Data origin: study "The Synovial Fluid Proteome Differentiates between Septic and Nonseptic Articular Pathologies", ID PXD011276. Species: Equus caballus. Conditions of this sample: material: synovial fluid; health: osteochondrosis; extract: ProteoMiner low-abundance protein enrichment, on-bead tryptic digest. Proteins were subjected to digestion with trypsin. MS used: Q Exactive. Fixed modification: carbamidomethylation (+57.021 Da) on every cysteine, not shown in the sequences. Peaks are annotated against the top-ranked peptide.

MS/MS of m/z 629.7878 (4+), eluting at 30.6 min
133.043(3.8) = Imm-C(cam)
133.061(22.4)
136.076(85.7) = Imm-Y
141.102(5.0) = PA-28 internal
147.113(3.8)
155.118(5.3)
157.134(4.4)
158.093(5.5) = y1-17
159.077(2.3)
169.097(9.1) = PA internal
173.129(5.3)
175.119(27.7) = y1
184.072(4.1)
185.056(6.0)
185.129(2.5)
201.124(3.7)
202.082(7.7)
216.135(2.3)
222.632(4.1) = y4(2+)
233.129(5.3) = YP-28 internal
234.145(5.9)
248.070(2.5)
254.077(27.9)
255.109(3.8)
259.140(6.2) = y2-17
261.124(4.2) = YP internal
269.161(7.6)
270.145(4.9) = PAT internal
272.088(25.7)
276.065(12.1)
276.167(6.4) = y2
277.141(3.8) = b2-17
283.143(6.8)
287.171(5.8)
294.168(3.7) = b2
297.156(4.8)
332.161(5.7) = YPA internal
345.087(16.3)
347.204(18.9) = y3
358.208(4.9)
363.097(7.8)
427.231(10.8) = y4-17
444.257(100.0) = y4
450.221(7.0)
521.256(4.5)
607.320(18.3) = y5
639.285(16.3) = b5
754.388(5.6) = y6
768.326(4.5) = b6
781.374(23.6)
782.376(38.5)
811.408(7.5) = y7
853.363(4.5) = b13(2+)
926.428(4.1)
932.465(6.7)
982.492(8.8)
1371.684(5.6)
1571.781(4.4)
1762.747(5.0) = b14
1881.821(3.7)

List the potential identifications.
HRTEDEIRYECTN(deam)GFYPATR (confidence 0.98)

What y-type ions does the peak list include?
y1, y2, y3, y4, y5, y6 and y7.